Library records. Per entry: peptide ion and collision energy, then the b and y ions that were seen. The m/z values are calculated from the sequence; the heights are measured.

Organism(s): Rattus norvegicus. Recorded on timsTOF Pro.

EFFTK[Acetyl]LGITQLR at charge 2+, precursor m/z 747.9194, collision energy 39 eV
1218.720 | 42 [y10]; 1071.652 | 29 [y9]; 970.604 | 37 [y8]; 865.445 | 53 [b7]; 808.424 | 43 [b6]; 800.499 | 59 [y7]; 695.340 | 52 [b5]; 687.415 | 92 [y6]; 630.393 | 34 [y5]; 525.234 | 70 [b4]
517.309 | 76 [y4]; 424.187 | 98 [b3]; 416.262 | 35 [y3]; 288.203 | 100 [y2]; 277.118 | 75 [b2]

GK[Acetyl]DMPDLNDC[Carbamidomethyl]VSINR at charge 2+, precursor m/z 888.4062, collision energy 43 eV
1548.678 | 20 [y13]; 1433.651 | 14 [y12]; 1302.611 | 57 [y11]; 1287.534 | 44 [b11]; 1205.558 | 6 [y10]; 1188.466 | 19 [b10]; 1090.531 | 33 [y9]; 1028.435 | 35 [b9]; 977.447 | 16 [y8]; 913.408 | 30 [b8]
863.404 | 46 [y7]; 799.365 | 28 [b7]; 748.377 | 41 [y6]; 686.281 | 37 [b6]; 588.346 | 27 [y5]; 571.254 | 6 [b5]; 489.278 | 57 [y4]; 474.202 | 36 [b4]; 402.246 | 85 [y3]; 343.161 | 100 [b3]
289.162 | 54 [y2]; 228.134 | 42 [b2]

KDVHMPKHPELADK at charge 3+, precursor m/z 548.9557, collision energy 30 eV
1165.603 | 36 [y10]; 1070.556 | 4 [b9]; 1034.563 | 5 [y9]; 973.504 | 12 [b8]; 836.445 | 22 [b7]; 809.415 | 4 [y7]; 758.882 | 27 [y13++]; 749.877 | 43 [b13++]; 708.350 | 25 [b6]; 701.369 | 21 [y12++]
692.364 | 31 [b12++]; 672.356 | 100 [y6]; 656.845 | 29 [b11++]; 651.835 | 31 [y11++]; 611.297 | 35 [b5]; 600.303 | 30 [b10++]; 583.305 | 42 [y10++]; 575.304 | 24 [y5]; 517.785 | 43 [y9++]; 487.255 | 58 [b8++]
480.257 | 39 [b4]; 446.261 | 37 [y4]; 405.211 | 57 [y7++]; 343.198 | 27 [b3]; 333.177 | 70 [y3]; 244.129 | 43 [b2]

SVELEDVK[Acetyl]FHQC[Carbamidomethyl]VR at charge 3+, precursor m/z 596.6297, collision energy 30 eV
1359.647 | 18 [y10]; 1230.605 | 22 [y9]; 1115.578 | 4 [y8]; 1016.509 | 14 [y7]; 846.404 | 24 [y6]; 801.391 | 100 [y12++]; 772.372 | 26 [b7]; 736.869 | 66 [y11++]; 699.336 | 18 [y5]; 680.327 | 72 [y10++]
673.304 | 4 [b6]; 615.806 | 42 [y9++]; 562.277 | 23 [y4]; 558.293 | 41 [y8++]; 558.277 | 30 [b5]; 508.758 | 47 [y7++]; 434.218 | 4 [y3]; 429.234 | 19 [b4]; 316.150 | 8 [b3]; 274.187 | 30 [y2]

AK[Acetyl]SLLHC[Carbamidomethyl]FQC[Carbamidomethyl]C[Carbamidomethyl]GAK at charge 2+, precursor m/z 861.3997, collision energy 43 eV
1480.649 | 8 [y12]; 1447.628 | 17 [b11]; 1287.597 | 6 [b10]; 1280.533 | 44 [y10]; 1167.449 | 51 [y9]; 1127.567 | 24 [b9]; 1030.390 | 46 [y8]; 999.508 | 28 [b8]; 870.360 | 6 [y7]; 852.440 | 29 [b7]
723.291 | 86 [y6]; 692.409 | 63 [b6]; 595.233 | 100 [y5]; 555.350 | 58 [b5]; 442.266 | 79 [b4]; 435.202 | 46 [y4]; 329.182 | 40 [b3]; 275.171 | 35 [y3]; 242.150 | 43 [b2]; 218.150 | 82 [y2]

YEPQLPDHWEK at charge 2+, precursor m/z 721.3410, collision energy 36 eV
1166.526 | 12 [b9]; 1149.569 | 81 [y9]; 1052.516 | 21 [y8]; 924.457 | 59 [y7]; 811.373 | 100 [y6]; 631.309 | 71 [b5]; 599.294 | 58 [y4]; 518.225 | 95 [b4]; 462.235 | 71 [y3]; 293.113 | 65 [b2]

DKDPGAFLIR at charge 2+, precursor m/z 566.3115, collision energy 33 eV
888.494 | 44 [y8]; 773.467 | 100 [y7]; 676.414 | 24 [y6]; 619.393 | 39 [y5]; 548.355 | 36 [y4]; 401.287 | 22 [y3]; 359.156 | 50 [b3]; 288.203 | 23 [y2]

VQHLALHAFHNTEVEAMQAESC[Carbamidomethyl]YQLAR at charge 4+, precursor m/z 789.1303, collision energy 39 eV
1398.137 | 49 [b24++]; 1172.561 | 32 [b21++]; 1097.504 | 74 [y9]; 1026.467 | 44 [y8]; 964.975 | 40 [b17++]; 899.455 | 47 [b16++]; 897.425 | 80 [y7]; 863.937 | 39 [b15++]; 810.393 | 64 [y6]; 749.881 | 85 [b13++]
662.398 | 36 [b6]; 650.362 | 100 [y5]; 577.815 | 65 [b10++]; 487.299 | 51 [y4]; 449.216 | 65 [y7++]; 359.240 | 47 [y3]

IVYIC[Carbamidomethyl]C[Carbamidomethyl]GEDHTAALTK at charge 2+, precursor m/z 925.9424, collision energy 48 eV
1362.578 | 22 [y12]; 1247.518 | 38 [b10]; 1202.547 | 77 [y11]; 1110.459 | 61 [b9]; 1042.516 | 21 [y10]; 985.495 | 73 [y9]; 856.452 | 22 [y8]; 741.425 | 69 [y7]; 649.338 | 52 [b5]; 604.366 | 38 [y6]
503.319 | 73 [y5]; 489.307 | 49 [b4]; 432.282 | 44 [y4]; 376.223 | 64 [b3]; 361.245 | 100 [y3]; 248.160 | 90 [y2]

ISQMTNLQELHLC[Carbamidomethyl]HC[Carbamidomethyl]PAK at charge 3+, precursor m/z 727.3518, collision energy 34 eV
1033.982 | 100 [y17++]; 981.953 | 25 [b16++]; 933.426 | 54 [b15++]; 926.437 | 71 [y15++]; 885.407 | 47 [y7]; 810.393 | 43 [y13++]; 772.323 | 62 [y6]; 696.829 | 91 [y11++]; 632.800 | 44 [y10++]; 612.292 | 82 [y5]
475.233 | 88 [y4]; 329.182 | 44 [b3]

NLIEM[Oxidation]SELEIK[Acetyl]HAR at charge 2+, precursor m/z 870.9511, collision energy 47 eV
1513.768 | 47 [y12]; 1400.684 | 26 [y11]; 1271.641 | 59 [y10]; 1124.606 | 62 [y9]; 1037.574 | 68 [y8]; 946.455 | 59 [b8]; 908.531 | 75 [y7]; 833.371 | 43 [b7]; 795.447 | 51 [y6]; 666.405 | 100 [y5]
617.296 | 53 [b5]; 553.320 | 85 [y4]; 470.261 | 91 [b4]; 383.215 | 55 [y3]; 341.218 | 82 [b3]; 228.134 | 89 [b2]

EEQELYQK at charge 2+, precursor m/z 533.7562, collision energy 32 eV
937.463 | 52 [y7]; 808.420 | 48 [y6]; 680.361 | 77 [y5]; 551.319 | 81 [y4]; 516.194 | 100 [b4]; 438.235 | 84 [y3]; 275.171 | 71 [y2]

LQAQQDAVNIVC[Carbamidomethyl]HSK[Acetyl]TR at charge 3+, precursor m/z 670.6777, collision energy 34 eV
1255.658 | 32 [y10]; 1156.589 | 54 [y9]; 1042.546 | 20 [y8]; 968.480 | 30 [b9]; 948.971 | 45 [y16++]; 929.462 | 28 [y7]; 884.942 | 80 [y15++]; 849.423 | 61 [y14++]; 830.394 | 30 [y6]; 785.394 | 91 [y13++]
755.368 | 30 [b7]; 721.364 | 68 [y12++]; 684.331 | 34 [b6]; 670.363 | 29 [y5]; 663.851 | 49 [y11++]; 628.332 | 91 [y10++]; 578.798 | 96 [y9++]; 533.304 | 37 [y4]; 521.777 | 48 [y8++]; 465.235 | 40 [y7++]
446.272 | 65 [y3]; 441.246 | 49 [b4]; 313.187 | 100 [b3]; 242.150 | 43 [b2]

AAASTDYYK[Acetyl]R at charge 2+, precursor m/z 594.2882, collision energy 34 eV
1116.532 | 22 [y9]; 1045.495 | 31 [y8]; 974.458 | 70 [y7]; 887.426 | 61 [y6]; 786.378 | 23 [y5]; 671.351 | 100 [y4]; 517.225 | 10 [b6]; 508.288 | 48 [y3]; 345.224 | 16 [y2]; 301.151 | 21 [b4]
214.119 | 25 [b3]